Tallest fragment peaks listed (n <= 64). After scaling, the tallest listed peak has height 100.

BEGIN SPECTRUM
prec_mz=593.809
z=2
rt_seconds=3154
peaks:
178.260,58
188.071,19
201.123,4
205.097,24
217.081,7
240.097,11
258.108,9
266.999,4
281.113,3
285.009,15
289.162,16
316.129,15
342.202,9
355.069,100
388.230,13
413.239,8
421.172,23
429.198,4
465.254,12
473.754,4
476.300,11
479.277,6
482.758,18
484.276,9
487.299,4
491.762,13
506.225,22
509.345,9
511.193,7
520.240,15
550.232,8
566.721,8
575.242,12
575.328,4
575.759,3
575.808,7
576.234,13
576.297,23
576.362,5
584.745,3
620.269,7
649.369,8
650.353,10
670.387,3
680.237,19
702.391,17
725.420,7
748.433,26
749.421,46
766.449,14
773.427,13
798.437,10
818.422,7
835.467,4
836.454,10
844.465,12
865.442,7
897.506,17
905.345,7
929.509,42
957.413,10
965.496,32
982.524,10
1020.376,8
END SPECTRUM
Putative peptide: QEPKALVSEW (90%)
Monoisotopic mass: 1185.6030 Da
Backbone bonds with an ion: 4 of 9
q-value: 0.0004
From protein: DNA damage-binding protein 1 (DDB1, Q16531)
Protein positions: 481-490
Organism: Homo sapiens
Precursor neutral mass: 1185.603 Da
Order not fixed by the main ion series: Q1-E2, P3-L6, S8-E9
Fragment ions:
- y1, 205.097
- b2-H2O, 240.097
- b2, 258.108
- y2-H2O, 316.129
- y3, 421.172
- y8 2+, 465.254
- b9-H2O 2+, 482.758
- b9 2+, 491.762
- internal PKALV, 509.345
- y4, 520.240
- b6-H2O, 649.369
- b6-NH3, 650.353
- b7-H2O, 748.433
- b7-NH3, 749.421
- b7, 766.449
- b8-H2O, 835.467
- b8-NH3, 836.454
- y8, 929.509
- b9-NH3, 965.496
- b9, 982.524
Probably mixed in: DLLAASQVVNR (2+, m/z 593.33): y2 289.162, b3 342.202, y3 388.230, b4 413.239, b5 484.276, y4 487.299, y6 702.391, y7 773.427, b8 798.437, y8 844.465, b9 897.506

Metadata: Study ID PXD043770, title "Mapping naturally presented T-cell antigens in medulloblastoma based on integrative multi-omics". organism=Homo sapiens. Recorded for this sample: material: brain tumor tissue; clinical group: medulloblastoma; extract: HLA class I immunoprecipitation (W6/32). A protease was not used on the sample before the peptides were measured. The mass spectrometer used was Orbitrap Fusion Lumos, with CID as the fragmentation method.